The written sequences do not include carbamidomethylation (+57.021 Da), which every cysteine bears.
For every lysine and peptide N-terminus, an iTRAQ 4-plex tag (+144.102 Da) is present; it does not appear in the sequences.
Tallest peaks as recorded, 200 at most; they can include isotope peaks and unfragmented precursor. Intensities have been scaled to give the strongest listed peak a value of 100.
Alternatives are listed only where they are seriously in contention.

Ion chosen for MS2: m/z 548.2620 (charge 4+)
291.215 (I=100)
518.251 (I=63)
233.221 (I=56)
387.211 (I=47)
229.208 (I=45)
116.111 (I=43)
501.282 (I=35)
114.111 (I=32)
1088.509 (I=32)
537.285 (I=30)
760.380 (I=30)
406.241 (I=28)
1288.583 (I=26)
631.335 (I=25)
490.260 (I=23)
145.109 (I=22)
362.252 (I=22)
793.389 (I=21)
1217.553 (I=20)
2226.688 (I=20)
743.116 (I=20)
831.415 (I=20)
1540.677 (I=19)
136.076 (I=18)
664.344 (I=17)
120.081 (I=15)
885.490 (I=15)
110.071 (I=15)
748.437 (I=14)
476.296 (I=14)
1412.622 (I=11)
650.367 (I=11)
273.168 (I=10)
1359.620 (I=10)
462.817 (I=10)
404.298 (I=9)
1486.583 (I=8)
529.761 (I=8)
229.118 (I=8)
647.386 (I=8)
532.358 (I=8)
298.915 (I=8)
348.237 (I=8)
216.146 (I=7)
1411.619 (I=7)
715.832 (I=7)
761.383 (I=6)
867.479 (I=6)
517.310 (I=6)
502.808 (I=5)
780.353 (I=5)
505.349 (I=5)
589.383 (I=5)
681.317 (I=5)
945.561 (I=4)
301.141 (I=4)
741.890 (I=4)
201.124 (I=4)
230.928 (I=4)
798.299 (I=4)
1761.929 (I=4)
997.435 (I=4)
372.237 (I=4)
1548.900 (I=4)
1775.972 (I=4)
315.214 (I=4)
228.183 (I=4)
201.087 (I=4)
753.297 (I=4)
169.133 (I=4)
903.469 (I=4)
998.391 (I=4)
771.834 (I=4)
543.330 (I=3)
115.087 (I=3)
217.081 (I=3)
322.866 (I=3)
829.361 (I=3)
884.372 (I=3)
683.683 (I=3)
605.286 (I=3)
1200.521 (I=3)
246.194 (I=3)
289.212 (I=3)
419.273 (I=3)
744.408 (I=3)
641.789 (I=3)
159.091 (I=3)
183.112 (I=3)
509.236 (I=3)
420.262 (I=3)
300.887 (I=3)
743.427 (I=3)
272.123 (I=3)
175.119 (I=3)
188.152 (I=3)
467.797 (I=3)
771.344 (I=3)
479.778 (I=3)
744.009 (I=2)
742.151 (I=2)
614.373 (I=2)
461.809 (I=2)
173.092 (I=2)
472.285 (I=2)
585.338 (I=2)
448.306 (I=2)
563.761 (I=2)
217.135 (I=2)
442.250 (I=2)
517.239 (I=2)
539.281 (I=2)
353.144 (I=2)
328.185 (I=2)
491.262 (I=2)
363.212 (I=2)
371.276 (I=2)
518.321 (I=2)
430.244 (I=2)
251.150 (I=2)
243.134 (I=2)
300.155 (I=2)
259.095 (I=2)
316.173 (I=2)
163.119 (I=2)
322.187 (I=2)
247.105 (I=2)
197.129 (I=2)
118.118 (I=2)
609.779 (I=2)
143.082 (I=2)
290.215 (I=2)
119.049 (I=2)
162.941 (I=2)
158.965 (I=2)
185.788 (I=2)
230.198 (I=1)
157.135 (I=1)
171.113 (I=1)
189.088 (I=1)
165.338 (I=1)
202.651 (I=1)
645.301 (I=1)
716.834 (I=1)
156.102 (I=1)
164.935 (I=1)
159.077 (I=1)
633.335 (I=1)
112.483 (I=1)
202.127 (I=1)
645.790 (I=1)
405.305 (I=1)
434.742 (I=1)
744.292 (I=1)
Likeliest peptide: QNMIEAAAEASEELMDK with a sodium ion in place of a proton (+21.982 Da) (unlocalised) [strong, 90%]
Protein match: Elongation factor G (fusA, Q5F5S3)
Peak annotations: 291.215 y1 | 406.241 y2 | 537.285 y3 | 650.367 y4 | 509.236 y7²⁺ | 1088.509 y8 | 1217.553 y9 | 1288.583 y10 | 1359.620 y11 | 715.832 y12²⁺ | 780.353 y13²⁺ | 273.168 b1 | 387.211 b2 | 518.251 b3 | 631.335 b4 | 760.380 b5 | 831.415 b6 | 1411.619 b12 | 1540.677 b13 | 633.335 y4-NH3 | 1200.521 y9-NH3 | 771.344 y13-H2O²⁺ | 771.834 y13-NH3²⁺ | 490.260 a3 | 115.087 int(AA-CO) | 143.082 int(AA) | 159.077 int(AS) | 173.092 int(EA-CO) | 201.087 int(EA) | 243.134 int(IE) | 272.123 int(EAA) | 145.109 whole tag | 114.111 tag reporter | 116.111 tag reporter | 491.262 a3 13C | 761.383 b5 13C | 1412.622 b12 13C

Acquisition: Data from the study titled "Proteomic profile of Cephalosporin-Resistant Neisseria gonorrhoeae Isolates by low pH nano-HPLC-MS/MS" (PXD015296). In terms of species, the sample is from Neisseria gonorrhoeae. Experimental condition: material: cells; medium: GC agar; time: 20 h growth; extract: whole-cell lysate, tryptic peptides; itraq channels: reference strain ATCC 49226 (114) and three cephalosporin-resistant clinical isolates (115, 116, 117). Proteins were digested with trypsin. Note that the instrument was Q Exactive.